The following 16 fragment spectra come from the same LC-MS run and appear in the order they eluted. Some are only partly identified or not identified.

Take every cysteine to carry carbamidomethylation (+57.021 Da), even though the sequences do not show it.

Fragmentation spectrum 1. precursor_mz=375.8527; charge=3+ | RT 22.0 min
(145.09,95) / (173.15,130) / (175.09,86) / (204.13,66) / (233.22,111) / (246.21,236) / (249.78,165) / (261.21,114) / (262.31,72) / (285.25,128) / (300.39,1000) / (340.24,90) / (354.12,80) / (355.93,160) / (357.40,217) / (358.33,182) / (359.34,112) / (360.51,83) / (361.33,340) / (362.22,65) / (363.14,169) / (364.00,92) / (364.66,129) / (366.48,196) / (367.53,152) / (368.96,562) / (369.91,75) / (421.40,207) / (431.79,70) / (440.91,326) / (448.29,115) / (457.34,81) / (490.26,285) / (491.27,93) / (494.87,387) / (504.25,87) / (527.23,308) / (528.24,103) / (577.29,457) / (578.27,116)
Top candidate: HFLETHDAR
ID confidence: firm
PTMs: none | Chemical formula: C49H72N16O15 | Calculated monoisotopic mass: 1124.5363 Da | Observed mass: 1124.536 Da
Assigned peaks:
  300.39 y5²⁺
  494.87 y8²⁺
  361.33 y3
  440.91 b7²⁺
  527.23 b4
  246.21 y2
  421.40 y7²⁺
  249.78 y4²⁺
  364.66 y6²⁺
  285.25 b2
  528.24 b4 iso1
  175.09 y1
  431.79 b7-H2O²⁺
  362.22 y3 iso1

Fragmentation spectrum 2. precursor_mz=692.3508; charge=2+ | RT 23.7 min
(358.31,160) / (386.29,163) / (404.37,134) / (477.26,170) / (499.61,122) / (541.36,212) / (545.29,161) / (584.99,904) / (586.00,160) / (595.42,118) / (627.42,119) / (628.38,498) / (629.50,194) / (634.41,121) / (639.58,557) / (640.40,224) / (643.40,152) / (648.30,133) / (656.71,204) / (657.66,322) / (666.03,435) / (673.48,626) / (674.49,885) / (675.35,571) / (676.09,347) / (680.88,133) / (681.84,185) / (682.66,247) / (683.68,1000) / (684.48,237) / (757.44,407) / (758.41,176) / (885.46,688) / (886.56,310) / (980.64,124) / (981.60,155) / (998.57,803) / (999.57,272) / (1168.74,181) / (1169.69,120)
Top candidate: SQGIIQESHTQR
ID confidence: firm
PTMs: none | Chemical formula: C56H94N20O21 | Calculated monoisotopic mass: 1382.6902 Da | Observed mass: 1382.687 Da
Assigned peaks:
  683.68 p-H2O²⁺
  584.99 y10²⁺
  998.57 y8
  885.46 y7
  628.38 y5
  757.44 y6
  886.56 y7 iso1
  999.57 y8 iso1
  541.36 y4
  629.50 y5 iso1
  1168.74 y10
  758.41 y6 iso1
  386.29 b4
  358.31 a4
  981.60 y8-NH3
  404.37 y3
  980.64 b9
  1169.69 y10 iso1
  627.42 b6

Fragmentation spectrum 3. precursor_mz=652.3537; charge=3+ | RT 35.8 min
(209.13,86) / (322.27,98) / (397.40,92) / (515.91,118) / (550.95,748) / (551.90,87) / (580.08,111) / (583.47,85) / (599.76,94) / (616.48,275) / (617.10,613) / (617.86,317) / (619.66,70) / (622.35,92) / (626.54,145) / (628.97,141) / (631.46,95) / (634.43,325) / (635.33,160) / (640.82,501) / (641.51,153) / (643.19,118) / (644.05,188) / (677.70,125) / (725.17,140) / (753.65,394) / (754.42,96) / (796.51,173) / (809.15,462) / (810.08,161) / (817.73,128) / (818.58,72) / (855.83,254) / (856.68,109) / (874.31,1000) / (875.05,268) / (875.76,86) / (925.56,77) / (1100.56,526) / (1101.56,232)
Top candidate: AHLQGPLAHPHPNPIEAR
ID confidence: good
PTMs: none | Chemical formula: C87H135N29O23 | Calculated monoisotopic mass: 1954.0286 Da | Observed mass: 1954.039 Da
Assigned peaks:
  874.31 y16²⁺
  753.65 y14²⁺
  855.83 b16²⁺
  796.51 y7
  628.97 b12²⁺ or y17³⁺
  725.17 y13²⁺
  817.73 y15²⁺
  515.91 y9²⁺
  322.27 b3
  209.13 b2
  925.56 b9

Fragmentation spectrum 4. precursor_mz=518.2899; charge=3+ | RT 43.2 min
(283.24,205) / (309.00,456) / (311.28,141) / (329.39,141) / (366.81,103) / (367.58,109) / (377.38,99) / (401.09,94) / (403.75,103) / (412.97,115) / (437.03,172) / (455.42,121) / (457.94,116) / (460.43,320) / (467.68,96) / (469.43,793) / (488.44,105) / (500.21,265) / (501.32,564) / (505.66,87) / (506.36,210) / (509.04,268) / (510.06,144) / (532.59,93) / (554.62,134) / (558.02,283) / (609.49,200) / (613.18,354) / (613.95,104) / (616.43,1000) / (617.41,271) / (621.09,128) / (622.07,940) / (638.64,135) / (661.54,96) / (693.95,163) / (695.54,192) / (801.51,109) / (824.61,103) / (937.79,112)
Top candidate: VTKPEPTALPGLDSK
ID confidence: good
PTMs: none | Chemical formula: C69H117N17O23 | Calculated monoisotopic mass: 1551.8508 Da | Observed mass: 1551.848 Da
Assigned peaks:
  616.43 y6
  469.43 b9²⁺
  309.00 y6²⁺
  613.18 y12²⁺
  460.43 b9-H2O²⁺
  617.41 y6 iso1
  509.04 b10-H2O²⁺
  500.21 y10²⁺
  311.28 b3-H2O
  329.39 b3
  412.97 b8²⁺
  403.75 b8-H2O²⁺
  824.61 b8
  377.38 b7²⁺
  401.09 y8²⁺

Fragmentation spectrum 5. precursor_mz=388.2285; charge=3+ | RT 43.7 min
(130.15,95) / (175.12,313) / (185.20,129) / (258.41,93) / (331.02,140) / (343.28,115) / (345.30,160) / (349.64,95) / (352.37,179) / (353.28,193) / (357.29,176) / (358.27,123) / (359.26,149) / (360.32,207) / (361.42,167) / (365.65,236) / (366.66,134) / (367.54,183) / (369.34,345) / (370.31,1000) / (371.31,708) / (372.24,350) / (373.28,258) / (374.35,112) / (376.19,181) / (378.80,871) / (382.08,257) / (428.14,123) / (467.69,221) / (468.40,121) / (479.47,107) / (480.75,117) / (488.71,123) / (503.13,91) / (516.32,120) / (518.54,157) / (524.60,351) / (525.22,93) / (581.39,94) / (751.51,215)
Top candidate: AISVPLGGHVGR
ID confidence: firm
PTMs: none | Chemical formula: C51H87N17O14 | Calculated monoisotopic mass: 1161.6618 Da | Observed mass: 1161.664 Da
Assigned peaks:
  175.12 y1
  353.28 b4-H2O
  185.20 b2
  468.40 b5 or y4
  343.28 a4
  581.39 b6
  525.22 y5

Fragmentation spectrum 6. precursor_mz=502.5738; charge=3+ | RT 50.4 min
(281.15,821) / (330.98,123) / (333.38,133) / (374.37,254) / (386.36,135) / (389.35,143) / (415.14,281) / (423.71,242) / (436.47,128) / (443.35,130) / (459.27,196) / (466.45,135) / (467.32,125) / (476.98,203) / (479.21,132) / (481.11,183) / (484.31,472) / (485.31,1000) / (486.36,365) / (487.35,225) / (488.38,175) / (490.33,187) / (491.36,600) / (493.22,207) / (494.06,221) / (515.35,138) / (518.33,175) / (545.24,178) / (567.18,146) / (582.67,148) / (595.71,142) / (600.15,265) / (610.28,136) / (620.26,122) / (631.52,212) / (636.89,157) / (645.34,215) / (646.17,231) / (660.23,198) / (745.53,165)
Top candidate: DTDSLQSQIEDVR
ID confidence: firm
PTMs: none | Chemical formula: C60H100N18O27 | Calculated monoisotopic mass: 1504.7005 Da | Observed mass: 1504.700 Da
Assigned peaks:
  374.37 b7²⁺
  423.71 y7²⁺
  645.34 y11²⁺
  631.52 y5
  660.23 b6
  518.33 y4
  389.35 y3
  330.98 b6²⁺

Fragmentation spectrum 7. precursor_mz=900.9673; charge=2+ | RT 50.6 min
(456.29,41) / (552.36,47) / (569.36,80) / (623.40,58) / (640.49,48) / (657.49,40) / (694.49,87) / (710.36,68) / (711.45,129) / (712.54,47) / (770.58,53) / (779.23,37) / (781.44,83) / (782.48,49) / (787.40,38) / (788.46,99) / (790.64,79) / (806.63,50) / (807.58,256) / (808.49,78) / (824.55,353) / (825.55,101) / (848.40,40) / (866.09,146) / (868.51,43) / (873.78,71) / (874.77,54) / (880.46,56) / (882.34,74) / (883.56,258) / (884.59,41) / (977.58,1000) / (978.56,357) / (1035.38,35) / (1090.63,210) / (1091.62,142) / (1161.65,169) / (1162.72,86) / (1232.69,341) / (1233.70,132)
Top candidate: INQNVAALPVASSVM[+15.9949]DR
ID confidence: firm
PTMs: oxidation on M15 | Chemical formula: C75H129N23O26S | Calculated monoisotopic mass: 1799.9200 Da | Observed mass: 1799.920 Da
Assigned peaks:
  977.58 y9
  978.56 y9 iso1
  824.55 b8
  1232.69 y12
  807.58 b8-NH3
  1090.63 y10
  1161.65 y11
  1233.70 y12 iso1
  711.45 b7
  825.55 b8 iso1
  694.49 b7-NH3
  1162.72 y11 iso1
  781.44 y7
  569.36 b5
  808.49 b8-NH3 iso1
  710.36 y6
  880.46 y8
  806.63 b8-H2O
  782.48 y7 iso1
  640.49 b6
  712.54 b7 iso1
  552.36 b5-NH3
  787.40 y15²⁺

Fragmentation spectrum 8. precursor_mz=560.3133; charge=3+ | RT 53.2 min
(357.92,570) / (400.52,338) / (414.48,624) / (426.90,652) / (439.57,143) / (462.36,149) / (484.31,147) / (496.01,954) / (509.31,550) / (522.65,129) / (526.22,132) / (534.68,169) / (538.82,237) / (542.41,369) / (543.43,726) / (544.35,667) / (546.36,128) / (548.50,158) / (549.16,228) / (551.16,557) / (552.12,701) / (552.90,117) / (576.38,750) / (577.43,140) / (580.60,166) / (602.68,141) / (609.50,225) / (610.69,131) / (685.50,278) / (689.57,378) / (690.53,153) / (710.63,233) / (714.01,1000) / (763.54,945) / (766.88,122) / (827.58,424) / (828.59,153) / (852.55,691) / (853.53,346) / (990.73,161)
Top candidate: LPHTAPPIYLNSDLK
ID confidence: good
PTMs: none | Chemical formula: C78H123N19O22 | Calculated monoisotopic mass: 1677.9090 Da | Observed mass: 1677.918 Da
Assigned peaks:
  496.01 b9²⁺
  576.38 y5
  543.43 b10-H2O²⁺
  852.55 y7
  426.90 y7²⁺
  414.48 b8²⁺
  357.92 b7²⁺
  827.58 b8
  689.57 y6
  853.53 y7 iso1
  710.63 b13²⁺
  609.50 b11²⁺
  580.60 y10²⁺
  990.73 b9
  828.59 b8 iso1
  690.53 y6 iso1
  462.36 y4
  577.43 y5 iso1
  766.88 b14²⁺

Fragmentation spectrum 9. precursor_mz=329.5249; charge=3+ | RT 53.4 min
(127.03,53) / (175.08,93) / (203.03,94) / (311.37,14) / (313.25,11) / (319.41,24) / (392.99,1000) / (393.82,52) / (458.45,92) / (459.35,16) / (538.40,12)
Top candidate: AMFVLLHR
ID confidence: firm
PTMs: none | Chemical formula: C46H75N13O9S | Calculated monoisotopic mass: 985.5531 Da | Observed mass: 985.553 Da
Assigned peaks:
  392.99 y6²⁺
  203.03 b2
  175.08 y1
  458.45 y7²⁺
  319.41 y5²⁺
  538.40 y4

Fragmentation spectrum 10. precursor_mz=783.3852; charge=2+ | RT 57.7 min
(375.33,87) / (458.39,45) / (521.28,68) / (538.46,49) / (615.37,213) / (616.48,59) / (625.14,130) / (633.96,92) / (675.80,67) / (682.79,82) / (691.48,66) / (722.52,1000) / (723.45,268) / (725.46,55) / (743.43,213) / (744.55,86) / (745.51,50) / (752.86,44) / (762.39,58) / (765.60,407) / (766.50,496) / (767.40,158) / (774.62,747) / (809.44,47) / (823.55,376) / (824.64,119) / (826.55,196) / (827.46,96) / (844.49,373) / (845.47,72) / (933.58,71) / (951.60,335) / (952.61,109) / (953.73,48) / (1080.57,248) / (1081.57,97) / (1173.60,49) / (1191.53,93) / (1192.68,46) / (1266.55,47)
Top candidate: ALDWEQTPSYSLR
ID confidence: firm
PTMs: none | Chemical formula: C70H104N18O23 | Calculated monoisotopic mass: 1564.7522 Da | Observed mass: 1564.756 Da
Assigned peaks:
  722.52 y6
  774.62 p-H2O²⁺
  823.55 y7
  844.49 b7
  951.60 y8
  723.45 y6 iso1
  1080.57 y9
  615.37 b5
  743.43 b6
  826.55 b7-H2O
  625.14 y10-H2O²⁺
  824.64 y7 iso1
  952.61 y8 iso1
  1081.57 y9 iso1
  1191.53 b10
  633.96 y10²⁺
  375.33 y3
  744.55 b6 iso1
  845.47 b7 iso1
  933.58 y8-H2O
  521.28 y4-NH3
  691.48 y11²⁺
  616.48 b5 iso1
  725.46 b6-H2O
  538.46 y4
  1173.60 b10-H2O
  1192.68 b10 iso1
  458.39 a4

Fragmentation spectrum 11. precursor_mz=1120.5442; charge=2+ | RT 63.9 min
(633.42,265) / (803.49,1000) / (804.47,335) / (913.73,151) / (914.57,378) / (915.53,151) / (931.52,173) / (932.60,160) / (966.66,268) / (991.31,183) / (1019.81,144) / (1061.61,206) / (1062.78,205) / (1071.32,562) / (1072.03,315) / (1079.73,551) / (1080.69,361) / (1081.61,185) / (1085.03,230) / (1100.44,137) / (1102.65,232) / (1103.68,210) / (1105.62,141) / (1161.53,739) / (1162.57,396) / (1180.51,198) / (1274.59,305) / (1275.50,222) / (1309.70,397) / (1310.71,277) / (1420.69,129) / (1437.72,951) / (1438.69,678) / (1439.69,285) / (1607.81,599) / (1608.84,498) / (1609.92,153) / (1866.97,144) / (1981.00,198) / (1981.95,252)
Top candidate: KLEFDGLYITEQPSEDDIK
ID confidence: good
PTMs: none | Chemical formula: C100H154N22O36 | Calculated monoisotopic mass: 2239.0896 Da | Observed mass: 2239.074 Da
Assigned peaks:
  803.49 b7 or y7
  1437.72 y12
  1161.53 y10
  1438.69 y12 iso1
  1607.81 y14
  1079.73 b9
  1608.84 y14 iso1
  1309.70 b11
  1162.57 y10 iso1
  1080.69 b9 iso1
  1274.59 y11
  1310.71 b11 iso1
  966.66 b8
  633.42 b5
  1275.50 y11 iso1
  1061.61 b9-H2O
  1981.00 b17
  931.52 y8
  1420.69 y12-NH3 or b12-NH3

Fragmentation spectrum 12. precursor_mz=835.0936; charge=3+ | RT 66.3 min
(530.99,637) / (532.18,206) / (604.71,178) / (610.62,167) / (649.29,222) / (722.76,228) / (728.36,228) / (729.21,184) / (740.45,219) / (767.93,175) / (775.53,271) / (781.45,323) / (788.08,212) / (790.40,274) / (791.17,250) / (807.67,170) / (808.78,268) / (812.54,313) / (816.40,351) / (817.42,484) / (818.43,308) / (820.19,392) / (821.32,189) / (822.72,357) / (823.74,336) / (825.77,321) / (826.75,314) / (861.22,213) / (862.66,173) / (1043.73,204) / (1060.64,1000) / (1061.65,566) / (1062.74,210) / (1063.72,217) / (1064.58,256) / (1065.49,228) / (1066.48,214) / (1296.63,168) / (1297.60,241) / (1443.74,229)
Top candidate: VINPGEQSDGELGFPETSSSLVLK
ID confidence: tentative
Observed mass: 2502.259 Da
Assigned peaks:
  1060.64 y10
  530.99 y10²⁺
  1061.65 y10 iso1
  1443.74 b14
  722.76 b14²⁺
  649.29 b13²⁺
  604.71 y11²⁺
  1296.63 b13

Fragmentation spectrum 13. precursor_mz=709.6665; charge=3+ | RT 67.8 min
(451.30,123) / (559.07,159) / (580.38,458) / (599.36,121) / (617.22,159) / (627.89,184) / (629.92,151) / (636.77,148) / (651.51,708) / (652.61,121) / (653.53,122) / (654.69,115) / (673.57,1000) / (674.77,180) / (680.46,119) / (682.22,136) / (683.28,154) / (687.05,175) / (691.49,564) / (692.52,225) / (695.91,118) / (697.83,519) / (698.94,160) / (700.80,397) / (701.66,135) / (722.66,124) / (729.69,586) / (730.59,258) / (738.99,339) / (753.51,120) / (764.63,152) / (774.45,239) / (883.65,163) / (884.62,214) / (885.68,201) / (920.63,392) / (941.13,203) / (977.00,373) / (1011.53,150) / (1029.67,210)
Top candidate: VPTSNTEGGWSCSLAEYIR
ID confidence: good
PTMs: only the fixed ones | Chemical formula: C91H139N25O32S | Calculated monoisotopic mass: 2125.9739 Da | Observed mass: 2125.978 Da
Assigned peaks:
  673.57 b13-H2O²⁺
  651.51 y5
  729.69 b7
  580.38 y4
  920.63 b17²⁺
  977.00 b18²⁺
  738.99 b14²⁺
  730.59 b7 iso1
  774.45 b15²⁺
  1029.67 b10
  559.07 b11²⁺
  764.63 y6 or y13²⁺
  629.92 b12-H2O²⁺
  1011.53 y8
  451.30 y3
  652.61 y5 iso1

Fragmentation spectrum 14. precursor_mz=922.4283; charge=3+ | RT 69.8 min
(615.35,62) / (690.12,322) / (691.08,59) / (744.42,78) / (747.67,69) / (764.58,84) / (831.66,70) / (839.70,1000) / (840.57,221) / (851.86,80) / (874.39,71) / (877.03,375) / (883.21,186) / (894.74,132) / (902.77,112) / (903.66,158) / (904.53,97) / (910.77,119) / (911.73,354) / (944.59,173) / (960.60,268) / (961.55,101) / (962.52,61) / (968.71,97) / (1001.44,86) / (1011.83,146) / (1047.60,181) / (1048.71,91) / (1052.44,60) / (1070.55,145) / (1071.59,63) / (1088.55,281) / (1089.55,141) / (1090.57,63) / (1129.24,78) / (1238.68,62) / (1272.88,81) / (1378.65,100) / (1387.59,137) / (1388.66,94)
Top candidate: LEGDAEESLGSPSDPSFSPVSWSISGK
ID confidence: good
PTMs: none | Chemical formula: C120H181N29O46 | Calculated monoisotopic mass: 2764.2715 Da | Observed mass: 2764.263 Da
Assigned peaks:
  839.70 y16²⁺
  911.73 y18²⁺
  690.12 y13²⁺
  1088.55 b11
  960.60 y9
  883.21 y17²⁺
  1047.60 y10
  944.59 b9
  903.66 b18²⁺
  1011.83 y20²⁺
  1070.55 b11-H2O
  1089.55 b11 iso1
  1387.59 b14
  961.55 y9 iso1
  1378.65 y13
  1388.66 b14 iso1
  1048.71 y10 iso1
  1001.44 b10 or b20²⁺
  764.58 y7
  1272.88 b25-H2O²⁺ or b13
  1129.24 b22-H2O²⁺
  744.42 b7
  747.67 y14²⁺
  1071.59 b11-H2O iso1
  615.35 b6

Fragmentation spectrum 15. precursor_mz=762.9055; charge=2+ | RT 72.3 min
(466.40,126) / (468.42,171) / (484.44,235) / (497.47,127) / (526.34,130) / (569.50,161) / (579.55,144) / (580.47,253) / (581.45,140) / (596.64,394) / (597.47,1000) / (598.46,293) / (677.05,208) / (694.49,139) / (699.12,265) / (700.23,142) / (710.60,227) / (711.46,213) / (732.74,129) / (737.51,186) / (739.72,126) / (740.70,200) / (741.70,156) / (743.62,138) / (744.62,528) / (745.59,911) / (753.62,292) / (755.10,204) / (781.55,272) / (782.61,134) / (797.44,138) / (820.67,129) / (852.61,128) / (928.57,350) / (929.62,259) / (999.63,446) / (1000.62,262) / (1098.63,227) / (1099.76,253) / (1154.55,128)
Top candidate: IEAIVAFSDDFVAK
ID confidence: good
PTMs: none | Chemical formula: C71H109N15O22 | Calculated monoisotopic mass: 1523.7872 Da | Observed mass: 1523.796 Da
Assigned peaks:
  597.47 b6
  744.62 b7
  999.63 y9
  928.57 y8
  598.46 b6 iso1
  781.55 y7
  1000.62 y9 iso1
  929.62 y8 iso1
  1098.63 y10
  569.50 a6
  579.55 b6-H2O or y5
  694.49 y6
  782.61 y7 iso1
  526.34 b5

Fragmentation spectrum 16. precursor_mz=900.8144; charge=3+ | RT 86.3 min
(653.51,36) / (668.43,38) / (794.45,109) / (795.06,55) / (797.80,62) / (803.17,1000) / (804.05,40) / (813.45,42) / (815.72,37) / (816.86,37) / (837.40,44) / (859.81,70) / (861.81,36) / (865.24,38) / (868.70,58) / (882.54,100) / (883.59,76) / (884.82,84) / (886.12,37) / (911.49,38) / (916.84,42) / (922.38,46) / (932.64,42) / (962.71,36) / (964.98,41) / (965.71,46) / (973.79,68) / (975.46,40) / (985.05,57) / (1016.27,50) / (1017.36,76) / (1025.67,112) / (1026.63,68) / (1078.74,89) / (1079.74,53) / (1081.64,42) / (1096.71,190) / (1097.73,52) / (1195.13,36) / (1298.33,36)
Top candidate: LEALLQSIDLPPLNSANNAQYFLR
ID confidence: good
PTMs: none | Chemical formula: C122H194N32O37 | Calculated monoisotopic mass: 2699.4283 Da | Observed mass: 2699.421 Da
Assigned peaks:
  803.17 y14²⁺ or b15²⁺
  1096.71 y9 or b10
  1025.67 y8
  1078.74 b10-H2O
  1017.36 y18²⁺
  859.81 y15²⁺
  973.79 y17²⁺
  1026.63 y8 iso1
  868.70 b8
  668.43 b6

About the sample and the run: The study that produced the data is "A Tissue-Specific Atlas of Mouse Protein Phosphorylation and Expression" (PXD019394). The specimen is from Mus musculus. Enzymatic digestion was performed using trypsin. Mass spectrometer: LTQ Orbitrap. Fragmentation method: CID. Fragments were measured at unit resolution, so match them within 0.5 m/z.